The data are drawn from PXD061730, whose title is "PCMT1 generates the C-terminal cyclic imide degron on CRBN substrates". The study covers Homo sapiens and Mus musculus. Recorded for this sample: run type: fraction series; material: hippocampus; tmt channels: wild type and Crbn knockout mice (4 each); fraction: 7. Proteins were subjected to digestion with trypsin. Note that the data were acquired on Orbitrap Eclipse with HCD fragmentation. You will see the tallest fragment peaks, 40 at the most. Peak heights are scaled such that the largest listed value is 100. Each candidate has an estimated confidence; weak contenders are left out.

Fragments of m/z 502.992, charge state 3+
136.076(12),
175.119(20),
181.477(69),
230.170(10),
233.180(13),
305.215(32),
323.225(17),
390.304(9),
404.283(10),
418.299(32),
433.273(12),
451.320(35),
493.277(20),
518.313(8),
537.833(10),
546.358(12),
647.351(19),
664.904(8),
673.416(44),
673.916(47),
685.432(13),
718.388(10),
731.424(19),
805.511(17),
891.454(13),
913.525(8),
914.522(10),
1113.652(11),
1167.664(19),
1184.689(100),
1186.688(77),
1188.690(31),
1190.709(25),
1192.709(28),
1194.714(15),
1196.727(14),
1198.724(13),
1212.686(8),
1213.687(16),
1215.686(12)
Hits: {"[TMTpro]-LQRPGTVK[TMTpro]": "fairly high"}
Mods: a TMTpro tag on the N-terminus and a TMTpro tag on K8
Elemental formula: C55[13C]14H121N15[15N]4O17
Intensity explained: 17%
Bonds covered: 4 of 7
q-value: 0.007
Species: Mus musculus
Observed mass: 1505.954 Da
Labelled peaks:
| m/z | ion |
|---|---|
| 451.320 | y1 |
| 805.511 | y5 |
| 418.299 | b1 |
| 546.358 | b2 |
| 685.432 | b3-NH3 |
| 390.304 | a1 |
| 305.215 | whole tag |